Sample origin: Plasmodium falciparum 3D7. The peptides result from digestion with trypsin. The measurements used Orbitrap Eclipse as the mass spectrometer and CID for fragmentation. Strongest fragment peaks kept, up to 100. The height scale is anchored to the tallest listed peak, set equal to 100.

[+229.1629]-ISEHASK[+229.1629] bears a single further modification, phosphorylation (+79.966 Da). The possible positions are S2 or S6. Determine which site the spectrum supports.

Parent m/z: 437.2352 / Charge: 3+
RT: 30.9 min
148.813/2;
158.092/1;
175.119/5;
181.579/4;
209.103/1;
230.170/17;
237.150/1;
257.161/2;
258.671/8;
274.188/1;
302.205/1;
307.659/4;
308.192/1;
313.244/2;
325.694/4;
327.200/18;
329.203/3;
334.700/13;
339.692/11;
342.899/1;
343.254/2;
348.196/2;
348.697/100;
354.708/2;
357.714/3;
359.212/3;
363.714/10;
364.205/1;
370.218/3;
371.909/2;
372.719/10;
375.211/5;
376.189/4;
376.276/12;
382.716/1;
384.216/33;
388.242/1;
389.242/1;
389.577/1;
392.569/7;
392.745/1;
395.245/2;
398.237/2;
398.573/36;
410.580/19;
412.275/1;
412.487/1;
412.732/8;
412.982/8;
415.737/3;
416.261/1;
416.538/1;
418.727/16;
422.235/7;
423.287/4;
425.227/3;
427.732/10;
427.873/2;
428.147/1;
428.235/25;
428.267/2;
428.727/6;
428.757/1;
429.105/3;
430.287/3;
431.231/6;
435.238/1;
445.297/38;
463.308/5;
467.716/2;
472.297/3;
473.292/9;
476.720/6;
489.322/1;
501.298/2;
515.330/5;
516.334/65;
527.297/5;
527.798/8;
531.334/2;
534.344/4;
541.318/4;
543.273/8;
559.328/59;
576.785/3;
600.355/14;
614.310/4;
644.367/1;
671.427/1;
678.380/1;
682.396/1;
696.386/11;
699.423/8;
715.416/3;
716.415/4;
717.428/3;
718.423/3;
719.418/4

Placement on S6 fits b4 2+ at 348.697, b5 2+ at 384.216 and b3 at 559.328; placement on S2 does not. The answer is S6, corresponding to [+229.1629]-ISEHAS[+79.9663]K[+229.1629].

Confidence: 99%
Matched peaks: 348.697 = b4 2+ | 516.334 = y3-H3PO4 | 559.328 = b3 | 445.297 = y2-H3PO4 | 384.216 = b5 2+ | 327.200 = y4-H3PO4 2+ | 230.170 = whole tag | 418.727 = b6-H3PO4 2+ | 376.276 = y1 | 339.692 = b4-H2O 2+ | 696.386 = b4 | 543.273 = y2 | 258.671 = y3-H3PO4 2+ | 431.231 = precursor-H2O 3+ | 375.211 = b5-H2O 2+ | 307.659 = y3 2+ | 614.310 = y3 | 376.189 = y4 2+ | 541.318 = b3-H2O | 430.287 = b2 | 467.716 = b6 2+ | 531.334 = a3 | 343.254 = b1 | 209.103 = int HA | 678.380 = b4-H2O | 435.238 = y6-H3PO4 2+ | 412.275 = b2-H2O